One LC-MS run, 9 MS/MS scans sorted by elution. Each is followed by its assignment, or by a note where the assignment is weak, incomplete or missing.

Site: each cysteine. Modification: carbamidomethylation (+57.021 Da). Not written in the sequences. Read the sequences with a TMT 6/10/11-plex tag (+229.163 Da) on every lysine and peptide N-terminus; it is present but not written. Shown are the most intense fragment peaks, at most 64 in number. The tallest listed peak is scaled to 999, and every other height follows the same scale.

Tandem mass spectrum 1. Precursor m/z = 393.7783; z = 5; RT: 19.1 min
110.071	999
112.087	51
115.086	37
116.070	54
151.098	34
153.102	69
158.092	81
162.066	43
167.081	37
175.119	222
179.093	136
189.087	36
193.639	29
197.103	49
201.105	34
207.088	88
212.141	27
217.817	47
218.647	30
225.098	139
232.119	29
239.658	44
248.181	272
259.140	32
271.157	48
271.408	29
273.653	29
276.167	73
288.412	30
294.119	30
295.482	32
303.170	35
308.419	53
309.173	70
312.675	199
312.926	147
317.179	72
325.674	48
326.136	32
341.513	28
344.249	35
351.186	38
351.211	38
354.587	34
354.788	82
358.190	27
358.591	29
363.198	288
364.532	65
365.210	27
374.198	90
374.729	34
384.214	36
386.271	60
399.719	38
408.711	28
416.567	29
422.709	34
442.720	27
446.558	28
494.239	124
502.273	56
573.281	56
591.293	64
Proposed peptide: RRHS(ph)HSHS(ph)PMSTR 55%; RRHSHS(ph)HS(ph)PMSTR 35%; RRHS(ph)HS(ph)HSPMSTR 5%
The peaks do not settle the modification site.
What each peak is, assuming the first: 175.119: y1; 276.167: y2; 363.198: y3; 494.239: y4; 591.293: y5; 386.271: b1; 193.639: b1++; 158.092: y1-NH3; 259.140: y2-NH3; 573.281: y5-H2O; 374.729: b4-H3PO4++; 189.087: ST internal; 197.103: HS-CO internal; 207.088: HS-H2O internal; 225.098: HS internal; 110.071: Imm-H; 112.087: Imm-R-NH3

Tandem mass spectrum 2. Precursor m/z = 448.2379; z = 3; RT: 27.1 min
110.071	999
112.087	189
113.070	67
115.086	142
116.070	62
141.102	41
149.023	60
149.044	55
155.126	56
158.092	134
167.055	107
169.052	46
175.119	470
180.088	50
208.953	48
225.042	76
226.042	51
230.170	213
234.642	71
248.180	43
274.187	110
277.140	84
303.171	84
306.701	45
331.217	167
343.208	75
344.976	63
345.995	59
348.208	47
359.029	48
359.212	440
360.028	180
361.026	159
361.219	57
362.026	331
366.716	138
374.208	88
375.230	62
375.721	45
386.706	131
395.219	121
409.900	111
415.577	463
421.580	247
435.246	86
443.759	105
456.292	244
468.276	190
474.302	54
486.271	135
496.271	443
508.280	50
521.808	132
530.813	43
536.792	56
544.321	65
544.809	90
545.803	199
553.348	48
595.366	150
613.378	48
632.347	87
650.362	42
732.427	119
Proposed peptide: EHHRLS(ph)VR 95%
What each peak is: 175.119: y1; 274.187: y2; 359.212: b1; 496.271: b2; 395.219: b4++; 158.092: y1-NH3; 343.208: y3-H3PO4; 456.292: y4-H3PO4; 306.701: y5-H3PO4++; 375.230: y6-H3PO4++; 443.759: y7-H3PO4++; 386.706: b4-NH3++; 486.271: b6-H3PO4++; 331.217: a1; 468.276: a2; 415.577: precursor-H3PO4+++; 110.071: Imm-H; 112.087: Imm-R-NH3; 230.170: intact tag

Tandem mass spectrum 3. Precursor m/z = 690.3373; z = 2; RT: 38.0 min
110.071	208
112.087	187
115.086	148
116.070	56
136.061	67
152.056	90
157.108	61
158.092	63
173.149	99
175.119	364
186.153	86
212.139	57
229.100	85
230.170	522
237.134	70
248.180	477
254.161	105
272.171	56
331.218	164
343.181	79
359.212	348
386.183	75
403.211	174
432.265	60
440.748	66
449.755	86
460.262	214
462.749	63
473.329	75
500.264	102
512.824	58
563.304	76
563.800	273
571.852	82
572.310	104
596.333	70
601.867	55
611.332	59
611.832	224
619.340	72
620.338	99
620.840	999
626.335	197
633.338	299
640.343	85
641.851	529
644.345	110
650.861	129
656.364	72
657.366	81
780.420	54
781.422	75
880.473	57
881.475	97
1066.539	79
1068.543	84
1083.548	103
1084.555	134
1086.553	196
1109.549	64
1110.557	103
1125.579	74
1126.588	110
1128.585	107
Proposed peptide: ETPS(ph)PRPMR 98%
What each peak is: 175.119: y1; 403.211: y3; 656.364: y5; 359.212: b1; 460.262: b2; 157.108: y1-H2O; 158.092: y1-NH3; 386.183: y3-NH3; 626.335: b4-H3PO4; 331.218: a1; 432.265: a2; 112.087: Imm-R-NH3; 230.170: intact tag

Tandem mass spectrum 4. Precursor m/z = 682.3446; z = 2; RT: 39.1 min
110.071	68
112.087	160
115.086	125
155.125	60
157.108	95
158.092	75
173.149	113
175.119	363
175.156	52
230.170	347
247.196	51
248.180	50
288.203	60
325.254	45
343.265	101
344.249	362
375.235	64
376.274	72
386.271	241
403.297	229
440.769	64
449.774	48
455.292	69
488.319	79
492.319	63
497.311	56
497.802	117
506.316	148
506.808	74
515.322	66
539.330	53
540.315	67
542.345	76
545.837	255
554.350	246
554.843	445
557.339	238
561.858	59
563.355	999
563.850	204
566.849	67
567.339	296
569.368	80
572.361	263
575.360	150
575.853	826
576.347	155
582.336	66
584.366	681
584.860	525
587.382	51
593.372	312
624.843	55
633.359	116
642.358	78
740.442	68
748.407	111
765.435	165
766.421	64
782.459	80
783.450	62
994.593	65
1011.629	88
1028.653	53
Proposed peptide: RS(ph)RS(ph)ISLR 90%
What each peak is: 175.119: y1; 288.203: y2; 375.235: y3; 488.319: y4; 386.271: b1; 157.108: y1-H2O; 158.092: y1-NH3; 557.339: y5-H3PO4; 455.292: b2-H3PO4; 633.359: precursor-H3PO4++; 112.087: Imm-R-NH3; 230.170: intact tag

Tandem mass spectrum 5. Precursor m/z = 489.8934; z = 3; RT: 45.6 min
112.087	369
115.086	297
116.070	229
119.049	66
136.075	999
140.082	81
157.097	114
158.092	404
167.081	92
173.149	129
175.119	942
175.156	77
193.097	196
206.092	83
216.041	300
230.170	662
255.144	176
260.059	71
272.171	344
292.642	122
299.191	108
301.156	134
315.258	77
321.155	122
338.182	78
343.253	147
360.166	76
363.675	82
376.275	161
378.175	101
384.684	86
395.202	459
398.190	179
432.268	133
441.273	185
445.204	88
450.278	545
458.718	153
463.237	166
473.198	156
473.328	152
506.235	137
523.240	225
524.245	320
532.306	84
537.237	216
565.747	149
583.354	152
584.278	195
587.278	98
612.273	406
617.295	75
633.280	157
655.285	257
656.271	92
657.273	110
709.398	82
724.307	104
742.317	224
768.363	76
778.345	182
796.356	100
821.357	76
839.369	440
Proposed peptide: Y(ph)RPSMEGYR 99%
What each peak is: 175.119: y1; 338.182: y2; 395.202: y3; 524.245: y4; 655.285: y5; 742.317: y6; 839.369: y7; 473.198: b1; 537.237: b6++; 565.747: b7++; 158.092: y1-NH3; 321.155: y2-NH3; 378.175: y3-NH3; 506.235: y4-H2O; 724.307: y6-H2O; 821.357: y7-H2O; 612.273: b2-NH3; 796.356: b4-NH3; 398.190: b4-H2O++; 445.204: a1; 112.087: Imm-R-NH3; 136.075: Imm-Y; 216.041: Imm-Y(ph); 230.170: intact tag

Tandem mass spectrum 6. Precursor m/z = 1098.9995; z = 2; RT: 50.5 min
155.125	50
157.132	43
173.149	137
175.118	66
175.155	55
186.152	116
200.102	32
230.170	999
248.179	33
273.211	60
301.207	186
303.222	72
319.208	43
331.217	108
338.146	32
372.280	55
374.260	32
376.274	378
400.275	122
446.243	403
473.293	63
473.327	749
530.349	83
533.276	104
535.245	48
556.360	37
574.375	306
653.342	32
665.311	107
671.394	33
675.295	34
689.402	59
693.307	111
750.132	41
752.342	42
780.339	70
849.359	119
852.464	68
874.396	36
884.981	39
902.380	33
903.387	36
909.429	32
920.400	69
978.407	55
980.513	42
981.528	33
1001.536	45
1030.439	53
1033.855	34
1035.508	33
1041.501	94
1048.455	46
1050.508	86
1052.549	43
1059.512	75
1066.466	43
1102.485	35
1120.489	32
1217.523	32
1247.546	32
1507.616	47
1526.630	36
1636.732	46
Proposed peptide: TDSCSS(ph)AQAQYDTPK 95%
What each peak is: 376.274: y1; 473.327: y2; 574.375: y3; 689.402: y4; 852.464: y5; 331.217: b1; 446.243: b2; 533.276: b3; 693.307: b4; 780.339: b5; 556.360: y3-H2O; 671.394: y4-H2O; 675.295: b4-H2O; 849.359: b6-H3PO4; 920.400: b7-H3PO4; 1048.455: b8-H3PO4; 1247.546: b10-H3PO4; 303.222: a1; 665.311: a4; 752.342: a5; 200.102: AQ internal; 230.170: intact tag

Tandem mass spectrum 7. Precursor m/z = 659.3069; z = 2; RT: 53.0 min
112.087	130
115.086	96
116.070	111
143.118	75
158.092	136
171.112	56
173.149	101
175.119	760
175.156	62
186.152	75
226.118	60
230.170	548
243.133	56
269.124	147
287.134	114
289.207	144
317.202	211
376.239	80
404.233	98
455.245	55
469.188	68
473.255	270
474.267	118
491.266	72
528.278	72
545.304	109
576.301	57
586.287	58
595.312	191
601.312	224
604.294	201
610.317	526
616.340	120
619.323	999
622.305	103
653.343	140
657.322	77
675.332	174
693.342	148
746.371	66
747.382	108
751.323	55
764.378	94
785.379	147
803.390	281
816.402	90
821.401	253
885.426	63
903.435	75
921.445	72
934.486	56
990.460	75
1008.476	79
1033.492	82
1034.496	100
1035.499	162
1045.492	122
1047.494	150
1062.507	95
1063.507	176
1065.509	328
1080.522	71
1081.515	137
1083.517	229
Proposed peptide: SSS(ph)MAAGLER 98%
What each peak is: 175.119: y1; 474.267: y4; 545.304: y5; 616.340: y6; 747.382: y7; 317.202: b1; 404.233: b2; 158.092: y1-NH3; 287.134: y2-NH3; 528.278: y5-NH3; 816.402: y8-H3PO4; 903.435: y9-H3PO4; 473.255: b3-H3PO4; 604.294: b4-H3PO4; 675.332: b5-H3PO4; 746.371: b6-H3PO4; 803.390: b7-H3PO4; 289.207: a1; 376.239: a2; 610.317: precursor-H3PO4++; 112.087: Imm-R-NH3; 230.170: intact tag

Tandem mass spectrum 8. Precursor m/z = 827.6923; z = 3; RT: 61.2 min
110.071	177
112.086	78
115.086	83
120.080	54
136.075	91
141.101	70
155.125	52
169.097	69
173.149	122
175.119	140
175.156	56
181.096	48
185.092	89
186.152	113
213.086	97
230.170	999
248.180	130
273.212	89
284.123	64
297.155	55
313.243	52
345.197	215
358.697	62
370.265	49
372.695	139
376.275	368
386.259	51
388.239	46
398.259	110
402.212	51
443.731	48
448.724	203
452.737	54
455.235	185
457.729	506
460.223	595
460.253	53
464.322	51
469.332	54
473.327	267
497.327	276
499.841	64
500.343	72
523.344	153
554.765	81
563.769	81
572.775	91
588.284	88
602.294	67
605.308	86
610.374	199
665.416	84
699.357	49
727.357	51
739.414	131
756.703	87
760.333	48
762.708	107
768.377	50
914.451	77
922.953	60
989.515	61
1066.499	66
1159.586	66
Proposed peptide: DDQRST(ph)PDS(ph)TYSESFK 45%; DDQRST(ph)PDST(ph)YSESFK 35%; DDQRST(ph)PDSTYS(ph)ESFK 10%
The peaks do not settle the modification site.
What each peak is, assuming the first: 376.275: y1; 523.344: y2; 610.374: y3; 739.414: y4; 989.515: y6; 345.197: b1; 460.223: b2; 588.284: b3; 372.695: b4++; 1159.586: y8-H3PO4; 727.357: b4-NH3; 914.451: b6-H3PO4; 457.729: b6-H3PO4++; 563.769: b8-H3PO4++; 112.086: Imm-R-NH3; 120.080: Imm-F; 136.075: Imm-Y; 230.170: intact tag

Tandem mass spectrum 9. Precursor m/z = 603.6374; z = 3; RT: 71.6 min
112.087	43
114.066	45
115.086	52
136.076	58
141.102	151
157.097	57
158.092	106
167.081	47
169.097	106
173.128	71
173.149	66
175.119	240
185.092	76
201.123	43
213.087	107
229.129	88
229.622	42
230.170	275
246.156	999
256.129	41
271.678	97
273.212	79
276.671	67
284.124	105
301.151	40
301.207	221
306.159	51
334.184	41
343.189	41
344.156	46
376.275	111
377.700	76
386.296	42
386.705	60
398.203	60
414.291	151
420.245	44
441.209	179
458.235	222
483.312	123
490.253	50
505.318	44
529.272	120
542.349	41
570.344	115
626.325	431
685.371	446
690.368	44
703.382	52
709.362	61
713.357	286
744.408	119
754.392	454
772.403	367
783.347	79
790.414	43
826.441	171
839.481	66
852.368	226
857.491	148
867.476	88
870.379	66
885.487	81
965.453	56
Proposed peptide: ALS(ph)SDSILSPAPDAR 85%; ALSS(ph)DSILSPAPDAR 15%
The peaks do not settle the modification site.
What each peak is, assuming the first: 175.119: y1; 246.156: y2; 458.235: y4; 229.622: y4++; 529.272: y5; 626.325: y6; 713.357: y7; 826.441: y8; 301.207: b1; 414.291: b2; 783.347: b5; 870.379: b6; 158.092: y1-NH3; 229.129: y2-NH3; 344.156: y3-NH3; 441.209: y4-NH3; 483.312: b3-H3PO4; 570.344: b4-H3PO4; 685.371: b5-H3PO4; 772.403: b6-H3PO4; 852.368: b6-H2O; 885.487: b7-H3PO4; 965.453: b7-H2O; 273.212: a1; 386.296: a2; 141.102: PA-CO internal; 157.097: SP-CO internal; 167.081: SP-H2O internal; 169.097: PA internal; 173.128: SI-CO internal; 185.092: SP internal; 201.123: SI internal; 213.087: PD internal; 256.129: SPA internal; 284.124: APD internal; 112.087: Imm-R-NH3; 230.170: intact tag

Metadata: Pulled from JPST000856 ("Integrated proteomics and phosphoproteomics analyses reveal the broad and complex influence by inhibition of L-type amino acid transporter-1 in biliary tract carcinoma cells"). Species of origin: Homo sapiens. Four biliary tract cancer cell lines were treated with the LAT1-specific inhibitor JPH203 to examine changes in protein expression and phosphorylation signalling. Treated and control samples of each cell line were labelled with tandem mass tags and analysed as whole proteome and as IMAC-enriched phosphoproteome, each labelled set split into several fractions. Sample conditions: strain: HuCCT1; material: biliary tract cancer cells; extract: IMAC phosphopeptide enrichment. The peptides come from proteins digested with trypsin. Instrument: Q Exactive.